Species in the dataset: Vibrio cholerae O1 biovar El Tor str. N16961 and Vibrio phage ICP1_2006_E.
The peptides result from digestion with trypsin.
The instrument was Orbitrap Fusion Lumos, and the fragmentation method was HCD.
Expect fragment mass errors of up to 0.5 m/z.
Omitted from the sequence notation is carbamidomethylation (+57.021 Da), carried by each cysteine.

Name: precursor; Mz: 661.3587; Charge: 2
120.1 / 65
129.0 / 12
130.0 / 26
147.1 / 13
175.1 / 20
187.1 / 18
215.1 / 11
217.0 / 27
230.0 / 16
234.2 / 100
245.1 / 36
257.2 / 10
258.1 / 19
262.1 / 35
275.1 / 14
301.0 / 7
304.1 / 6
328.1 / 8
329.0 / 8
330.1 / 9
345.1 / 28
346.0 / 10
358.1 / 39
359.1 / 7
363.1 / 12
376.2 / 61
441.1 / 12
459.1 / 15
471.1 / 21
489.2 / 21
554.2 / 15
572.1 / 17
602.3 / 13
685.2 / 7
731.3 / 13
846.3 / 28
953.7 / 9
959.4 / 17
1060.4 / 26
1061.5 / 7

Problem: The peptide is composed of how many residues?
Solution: The peptide is 11 residues long.

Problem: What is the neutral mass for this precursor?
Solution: By the relation M = (m/z − 1.00728) × 2, M is 1320.703 Da.

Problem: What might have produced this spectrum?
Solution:
#1 NFTLDELITQK (prob. 0.99)

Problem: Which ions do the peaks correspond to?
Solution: immonium F at 120.1; y1-H2O at 129.0; y1-NH3 at 130.0; y1 at 147.1; a2 at 234.2; b2-NH3 at 245.1; y2-H2O at 257.2; y2-NH3 at 258.1; b2 at 262.1; y2 at 275.1; b3-H2O at 345.1; y3-H2O at 358.1; b3 at 363.1; y3 at 376.2; b4-NH3 at 459.1; y4-H2O or y8-H2O++ at 471.1; y4 at 489.2; y5 at 602.3; y6 at 731.3; y7 at 846.3; y8 at 959.4; y9 at 1060.4; y9 isotope at 1061.5

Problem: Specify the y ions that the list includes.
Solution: y1, y2, y3, y4, y5, y6, y7, y8 and y9.

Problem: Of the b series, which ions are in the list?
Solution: b2 and b3.